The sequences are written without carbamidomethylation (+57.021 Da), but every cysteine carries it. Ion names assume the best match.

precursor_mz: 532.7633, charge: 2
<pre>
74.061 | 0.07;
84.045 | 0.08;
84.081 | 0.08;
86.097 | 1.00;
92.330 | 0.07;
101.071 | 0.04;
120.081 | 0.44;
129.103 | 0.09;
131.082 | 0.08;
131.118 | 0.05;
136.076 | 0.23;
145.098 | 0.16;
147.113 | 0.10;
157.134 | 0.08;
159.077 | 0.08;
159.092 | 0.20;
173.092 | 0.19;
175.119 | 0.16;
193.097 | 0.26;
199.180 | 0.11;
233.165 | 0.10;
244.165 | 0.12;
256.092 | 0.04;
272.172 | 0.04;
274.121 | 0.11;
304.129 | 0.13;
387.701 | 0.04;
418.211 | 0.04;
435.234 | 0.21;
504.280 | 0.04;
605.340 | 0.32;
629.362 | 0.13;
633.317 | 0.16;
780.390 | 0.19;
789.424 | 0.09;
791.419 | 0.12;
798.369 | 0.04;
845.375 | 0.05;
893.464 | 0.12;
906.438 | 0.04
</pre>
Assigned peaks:
y1+: 175.119
y3+: 435.234
y5+: 605.340
y6+: 791.419
y7+: 906.438
b2+: 159.077
y3-NH3+: 418.211
y6-NH3++: 387.701
b3-H2O+: 256.092
a2+: 131.082
imm L/I: 86.097
imm Y: 136.076
imm W: 159.092
Top hit: ASDWGLPYR [99%]
Modifications: none
Chemical formula: C49H69N13O14
Error: +3.1 ppm
Matched intensity: 45%
Backbone bonds with an ion: 5 of 8
Protein match: FAT atypical cadherin 1 (Fat1, A0A1L1SQU7)
Protein positions: 541-549
Measured neutral mass: 1063.512 Da
Order not shown by the fragments: A1-S2, G5-L6, P7-Y8

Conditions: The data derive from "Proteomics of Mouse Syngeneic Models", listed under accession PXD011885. The sample material stems from Mus musculus. Recorded for this sample: strain: LLCsr; tumor type: lung cancer; extract: membrane-enriched fraction. The sample was digested using trypsin. Run on Q Exactive, fragmented with HCD.